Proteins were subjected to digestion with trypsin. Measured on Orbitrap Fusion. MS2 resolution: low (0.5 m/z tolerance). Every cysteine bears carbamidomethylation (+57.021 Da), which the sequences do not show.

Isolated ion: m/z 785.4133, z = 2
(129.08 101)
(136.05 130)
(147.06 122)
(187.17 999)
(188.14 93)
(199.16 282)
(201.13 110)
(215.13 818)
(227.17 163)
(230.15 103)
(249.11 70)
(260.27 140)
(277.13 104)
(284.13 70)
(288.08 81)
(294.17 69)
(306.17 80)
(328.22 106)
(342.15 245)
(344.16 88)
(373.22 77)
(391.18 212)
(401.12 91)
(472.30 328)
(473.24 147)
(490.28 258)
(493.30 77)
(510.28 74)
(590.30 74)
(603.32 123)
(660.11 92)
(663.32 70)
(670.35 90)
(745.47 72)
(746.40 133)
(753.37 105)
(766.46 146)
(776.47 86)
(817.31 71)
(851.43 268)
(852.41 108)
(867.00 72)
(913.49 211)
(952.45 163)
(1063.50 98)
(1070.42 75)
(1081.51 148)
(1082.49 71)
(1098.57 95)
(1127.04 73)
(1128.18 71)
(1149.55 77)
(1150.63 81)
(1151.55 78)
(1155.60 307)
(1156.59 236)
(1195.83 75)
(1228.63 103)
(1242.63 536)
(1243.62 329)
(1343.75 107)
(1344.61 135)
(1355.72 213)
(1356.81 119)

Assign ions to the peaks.
147.06 y1 +K, 391.18 y3 +DE, 490.28 y4 +V, 603.32 y5 +I, 766.46 y6 +Y, 913.49 y7 +F, 1098.57 y9 +GQ, 1155.60 y10 +G, 1242.63 y11 +S, 1355.72 y12 +L, 215.13 b2 +TL, 328.22 b3 +L, 472.30 b5 +SG, 129.08 y1-18, 373.22 y3-18, 1081.51 y9-17, 1063.50 b10-17, 187.17 a2, 136.05 immonium Y, 1082.49 y9-17 13C, 1156.59 y10 13C, 1243.62 y11 13C, 1356.81 y12 13C

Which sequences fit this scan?
TLLSGGQFYIVDEK
Estimated probability: 0.99
Also possible: nothing close

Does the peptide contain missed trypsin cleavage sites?
No, none.

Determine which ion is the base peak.
The m/z 187.17 peak is a2, meaning the first 2 residues (TL), charge 1+, minus CO.

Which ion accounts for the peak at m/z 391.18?
At m/z 391.18: y3, corresponding to the last 3 residues (DEK), charge 1+.

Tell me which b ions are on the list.
b2, b3 and b5.